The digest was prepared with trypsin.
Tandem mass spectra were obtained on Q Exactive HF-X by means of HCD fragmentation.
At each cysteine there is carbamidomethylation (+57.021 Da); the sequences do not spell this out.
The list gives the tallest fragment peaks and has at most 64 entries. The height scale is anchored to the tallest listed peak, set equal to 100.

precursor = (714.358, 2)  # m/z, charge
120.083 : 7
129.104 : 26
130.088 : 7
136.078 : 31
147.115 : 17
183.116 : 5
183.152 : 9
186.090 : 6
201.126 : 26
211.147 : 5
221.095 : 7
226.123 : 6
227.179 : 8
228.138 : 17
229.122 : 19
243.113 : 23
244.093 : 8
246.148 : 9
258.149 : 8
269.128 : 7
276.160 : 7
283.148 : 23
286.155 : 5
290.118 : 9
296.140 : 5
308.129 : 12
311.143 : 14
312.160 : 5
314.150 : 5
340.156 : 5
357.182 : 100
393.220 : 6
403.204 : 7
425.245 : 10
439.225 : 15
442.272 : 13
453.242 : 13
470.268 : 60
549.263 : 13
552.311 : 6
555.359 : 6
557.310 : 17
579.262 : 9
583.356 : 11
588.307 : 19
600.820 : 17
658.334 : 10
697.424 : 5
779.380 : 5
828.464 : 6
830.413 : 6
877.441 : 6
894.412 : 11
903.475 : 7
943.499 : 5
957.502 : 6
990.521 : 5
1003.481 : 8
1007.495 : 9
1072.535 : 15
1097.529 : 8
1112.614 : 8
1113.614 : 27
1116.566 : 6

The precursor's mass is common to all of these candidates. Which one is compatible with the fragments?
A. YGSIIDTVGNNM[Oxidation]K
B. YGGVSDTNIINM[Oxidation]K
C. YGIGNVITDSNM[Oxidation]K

Choice A (YGSIIDTVGNNM[Oxidation]K). Matches (b and y ions) = 7 for A, 2 for B and 2 for C.

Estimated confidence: 0.99
Labelled peaks:
Imm-Y	136.078
y1-18	129.104
y1	147.115
b3	308.129
y8	894.412
y9	1007.495
b3-18	290.118
y5	579.262
b10-17	1003.481
b2	221.095
b4-18	403.204
y1-17	130.088
y8-64	830.413
y9-64	943.499
y7	779.380